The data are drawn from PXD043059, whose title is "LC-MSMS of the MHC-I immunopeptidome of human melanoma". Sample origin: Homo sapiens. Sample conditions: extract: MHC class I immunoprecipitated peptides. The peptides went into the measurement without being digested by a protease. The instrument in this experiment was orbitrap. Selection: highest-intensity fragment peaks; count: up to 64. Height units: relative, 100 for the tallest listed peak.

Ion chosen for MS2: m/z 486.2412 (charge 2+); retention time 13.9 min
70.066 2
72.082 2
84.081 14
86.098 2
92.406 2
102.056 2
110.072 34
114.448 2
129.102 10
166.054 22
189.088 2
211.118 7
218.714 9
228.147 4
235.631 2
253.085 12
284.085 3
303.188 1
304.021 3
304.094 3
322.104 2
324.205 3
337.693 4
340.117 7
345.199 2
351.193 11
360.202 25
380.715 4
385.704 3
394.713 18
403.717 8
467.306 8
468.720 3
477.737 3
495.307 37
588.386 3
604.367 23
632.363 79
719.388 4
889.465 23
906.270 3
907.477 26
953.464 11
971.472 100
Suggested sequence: ARAPVHSSM(ox)
Reliability: near certain
Elemental formula: C39H66N14O13S
Error: +2.5 ppm
Explained intensity: 75%
Backbone bonds with an ion: 5 of 8
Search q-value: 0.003
Observed mass: 970.468 Da
Order not shown by the fragments: A1-R2, A3-V5
Peak identities: {"166.054": "y1", "253.085": "y2", "340.117": "y3", "228.147": "b2", "495.307": "b5", "632.363": "b6", "719.388": "b7", "360.202": "b7²⁺", "403.717": "b8²⁺", "102.056": "y1-CH4SO", "189.088": "y2-CH4SO", "322.104": "y3-H2O", "211.118": "b2-NH3", "351.193": "b7-H2O²⁺", "394.713": "b8-H2O²⁺", "467.306": "a5", "604.367": "a6", "971.472": "p", "70.066": "immonium P", "72.082": "immonium V", "110.072": "immonium H"}